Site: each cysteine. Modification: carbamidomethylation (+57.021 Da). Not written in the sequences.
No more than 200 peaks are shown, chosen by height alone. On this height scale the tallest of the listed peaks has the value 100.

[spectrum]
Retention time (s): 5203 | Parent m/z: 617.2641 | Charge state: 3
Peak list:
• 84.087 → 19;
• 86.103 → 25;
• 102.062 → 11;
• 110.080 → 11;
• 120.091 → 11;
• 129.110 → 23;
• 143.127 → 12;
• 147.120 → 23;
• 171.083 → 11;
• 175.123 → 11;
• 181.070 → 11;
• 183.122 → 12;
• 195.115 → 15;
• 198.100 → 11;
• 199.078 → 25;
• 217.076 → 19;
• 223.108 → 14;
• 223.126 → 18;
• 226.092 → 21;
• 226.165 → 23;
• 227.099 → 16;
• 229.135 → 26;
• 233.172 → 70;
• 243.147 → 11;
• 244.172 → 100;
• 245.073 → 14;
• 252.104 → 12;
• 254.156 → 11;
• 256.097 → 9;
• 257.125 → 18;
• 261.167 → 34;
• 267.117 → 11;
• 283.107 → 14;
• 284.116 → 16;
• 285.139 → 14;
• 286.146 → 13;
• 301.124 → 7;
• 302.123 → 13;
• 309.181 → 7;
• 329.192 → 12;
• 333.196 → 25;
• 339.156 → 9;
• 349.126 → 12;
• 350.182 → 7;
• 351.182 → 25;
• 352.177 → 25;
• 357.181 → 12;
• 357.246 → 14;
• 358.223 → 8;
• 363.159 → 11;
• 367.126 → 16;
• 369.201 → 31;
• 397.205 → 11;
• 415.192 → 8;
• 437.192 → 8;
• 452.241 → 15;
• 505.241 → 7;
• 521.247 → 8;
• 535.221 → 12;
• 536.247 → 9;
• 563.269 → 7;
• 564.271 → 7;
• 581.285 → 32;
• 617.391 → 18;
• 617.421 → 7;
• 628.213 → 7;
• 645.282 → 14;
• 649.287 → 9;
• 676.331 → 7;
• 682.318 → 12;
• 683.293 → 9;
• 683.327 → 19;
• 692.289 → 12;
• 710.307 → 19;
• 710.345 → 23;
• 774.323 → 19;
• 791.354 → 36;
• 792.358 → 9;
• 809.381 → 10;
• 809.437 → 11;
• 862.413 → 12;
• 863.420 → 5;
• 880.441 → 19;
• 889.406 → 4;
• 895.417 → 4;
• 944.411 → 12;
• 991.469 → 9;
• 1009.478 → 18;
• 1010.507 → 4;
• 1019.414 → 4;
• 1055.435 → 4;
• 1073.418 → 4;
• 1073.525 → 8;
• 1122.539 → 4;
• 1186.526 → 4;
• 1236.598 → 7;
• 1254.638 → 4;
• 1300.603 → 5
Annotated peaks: y(3) +HGR 369.201, y(5) +EM[Oxidation] 645.282, y(6) +E 774.323, y(7) 2+ +V 437.192, y(8) +A 944.411, y(11) +NLE 1300.603, b(2) +ED 245.073, y(3)-NH3 352.177, y(4)-CH4SO 452.241, y(5)-CH4SO 581.285, y(9)-CH4SO 1009.478, y(11)-CH4SO 1236.598
ID: EDASM[Oxidation]NLEAVEEM[Oxidation]HGR
P(correct): 0.90
Molecular formula: C72H116N22O31S2 | Theoretical neutral mass: 1848.7618 Da | Cleavages seen: 7 of 15 | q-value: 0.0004 | Precursor neutral mass: 1848.770 Da

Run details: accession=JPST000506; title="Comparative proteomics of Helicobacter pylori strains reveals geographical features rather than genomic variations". Enzymatic digestion was performed using trypsin.